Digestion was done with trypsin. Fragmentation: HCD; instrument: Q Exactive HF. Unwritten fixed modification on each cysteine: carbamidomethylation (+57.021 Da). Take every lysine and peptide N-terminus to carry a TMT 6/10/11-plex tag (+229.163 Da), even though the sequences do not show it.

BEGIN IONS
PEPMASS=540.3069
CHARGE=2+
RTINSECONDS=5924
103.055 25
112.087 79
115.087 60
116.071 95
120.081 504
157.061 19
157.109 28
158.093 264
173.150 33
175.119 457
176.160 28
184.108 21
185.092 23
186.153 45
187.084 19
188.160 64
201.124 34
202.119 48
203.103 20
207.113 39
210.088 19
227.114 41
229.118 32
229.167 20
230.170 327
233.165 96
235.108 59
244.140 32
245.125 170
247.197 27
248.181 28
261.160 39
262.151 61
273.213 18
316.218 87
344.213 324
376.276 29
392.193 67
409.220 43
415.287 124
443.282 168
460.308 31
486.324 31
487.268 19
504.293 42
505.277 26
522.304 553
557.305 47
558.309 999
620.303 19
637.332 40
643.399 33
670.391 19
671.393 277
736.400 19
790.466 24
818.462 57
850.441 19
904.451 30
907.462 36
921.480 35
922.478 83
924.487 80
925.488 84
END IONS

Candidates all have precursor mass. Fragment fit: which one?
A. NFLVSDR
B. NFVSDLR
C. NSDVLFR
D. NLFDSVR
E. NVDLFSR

NVDLFSR, option E.

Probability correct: 0.99
Annotated peaks: 175.119 -> y(1) +R | 262.151 -> y(2) +S | 409.220 -> y(3) +F | 522.304 -> y(4) +L | 637.332 -> y(5) +D | 736.400 -> y(6) +V | 344.213 -> b(1) +N | 443.282 -> b(2) +V | 558.309 -> b(3) +D | 671.393 -> b(4) +L | 818.462 -> b(5) +F | 157.109 -> y(1)-H2O | 158.093 -> y(1)-NH3 | 244.140 -> y(2)-H2O | 245.125 -> y(2)-NH3 | 392.193 -> y(3)-NH3 | 504.293 -> y(4)-H2O | 505.277 -> y(4)-NH3 | 620.303 -> y(5)-NH3 | 316.218 -> a(1) | 415.287 -> a(2) | 643.399 -> a(4) | 790.466 -> a(5) | 201.124 -> internal DL-CO | 207.113 -> internal FS-CO | 229.118 -> internal DL | 233.165 -> internal LF-CO | 235.108 -> internal FS | 261.160 -> internal LF | 112.087 -> imm(R-NH3) | 120.081 -> imm(F) | 230.170 -> cleaved tag